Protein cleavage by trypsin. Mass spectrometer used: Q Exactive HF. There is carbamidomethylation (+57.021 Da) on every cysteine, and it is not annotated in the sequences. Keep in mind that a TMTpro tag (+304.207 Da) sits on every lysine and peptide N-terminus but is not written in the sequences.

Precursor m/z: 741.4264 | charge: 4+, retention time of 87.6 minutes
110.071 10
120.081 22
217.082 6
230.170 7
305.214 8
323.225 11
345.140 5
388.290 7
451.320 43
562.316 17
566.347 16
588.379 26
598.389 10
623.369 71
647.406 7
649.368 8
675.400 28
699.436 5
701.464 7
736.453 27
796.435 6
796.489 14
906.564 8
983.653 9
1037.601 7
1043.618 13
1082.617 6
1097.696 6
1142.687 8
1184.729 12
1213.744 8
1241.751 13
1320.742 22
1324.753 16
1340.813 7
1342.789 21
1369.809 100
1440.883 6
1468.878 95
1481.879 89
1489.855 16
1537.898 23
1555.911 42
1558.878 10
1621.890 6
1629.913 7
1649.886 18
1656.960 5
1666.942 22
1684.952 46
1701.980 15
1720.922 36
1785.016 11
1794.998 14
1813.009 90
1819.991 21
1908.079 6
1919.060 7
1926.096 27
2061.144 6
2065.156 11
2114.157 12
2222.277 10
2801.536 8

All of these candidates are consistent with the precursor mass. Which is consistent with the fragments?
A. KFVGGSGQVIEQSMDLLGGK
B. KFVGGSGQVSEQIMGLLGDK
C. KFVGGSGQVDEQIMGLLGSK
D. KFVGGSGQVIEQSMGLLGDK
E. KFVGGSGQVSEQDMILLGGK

Answer: B

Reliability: 99%
Marked peaks: 120.081 (imm F), 217.082 (internal SE), 305.214 (intact tag), 345.140 (internal SEQ), 451.320 (y1), 566.347 (y2), 623.369 (y3), 736.453 (y4), 906.564 (y6), 983.653 (b3), 1037.601 (y7), 1097.696 (b5), 1184.729 (b6), 1241.751 (b7), 1369.809 (b8), 1440.883 (a9), 1468.878 (b9), 1537.898 (b10-H2O), 1555.911 (b10), 1656.960 (a11), 1666.942 (b11-H2O), 1684.952 (b11), 1785.016 (a12), 1794.998 (b12-H2O), 1813.009 (b12), 1908.079 (b13-H2O), 1926.096 (b13), 2114.157 (b15)